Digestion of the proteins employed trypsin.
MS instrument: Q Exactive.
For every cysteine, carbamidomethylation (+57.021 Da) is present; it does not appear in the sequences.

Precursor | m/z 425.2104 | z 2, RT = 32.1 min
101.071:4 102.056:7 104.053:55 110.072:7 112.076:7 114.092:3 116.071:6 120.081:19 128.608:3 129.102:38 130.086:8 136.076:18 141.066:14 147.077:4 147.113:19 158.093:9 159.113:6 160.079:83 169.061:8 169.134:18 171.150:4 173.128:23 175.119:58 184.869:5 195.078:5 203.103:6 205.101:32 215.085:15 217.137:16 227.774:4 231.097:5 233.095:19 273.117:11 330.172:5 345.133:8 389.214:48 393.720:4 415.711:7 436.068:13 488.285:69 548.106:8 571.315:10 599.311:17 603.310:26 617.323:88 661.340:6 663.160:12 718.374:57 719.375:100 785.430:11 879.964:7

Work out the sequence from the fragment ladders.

At charge 2+, a precursor m/z of 425.2104 gives a neutral mass of 848.406 Da.

Start at 19.018 (water plus a proton) and follow the y series from the C-terminus:
y1 175.119: +156.101 = R
y3 389.214: +214.095 = a mass that would fit D + V
y4 488.285: +99.071 = V
y5 617.323: +129.038 = E
y6 718.374: +101.051 = T
Subtract the last y ion from the whole peptide (MH+): 131.04 = M

Together the steps give MTEV[gap 214.095]R, with each open stretch written as its mass.

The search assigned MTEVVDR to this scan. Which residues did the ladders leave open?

214.095 Da is VD, whose residues add up to 214.095.
Total: 848.406 Da calculated, 848.406 Da from the precursor.

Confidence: 0.99
Assigned peaks: [(102.056, "Imm-E"), (104.053, "Imm-M"), (158.093, "y1-NH3"), (175.119, "y1"), (203.103, "int. TE-CO"), (205.101, "a2"), (215.085, "b2-H2O"), (231.097, "int. TE"), (233.095, "b2"), (273.117, "y2-NH3"), (389.214, "y3"), (488.285, "y4"), (599.311, "y5-H2O"), (617.323, "y5"), (718.374, "y6")]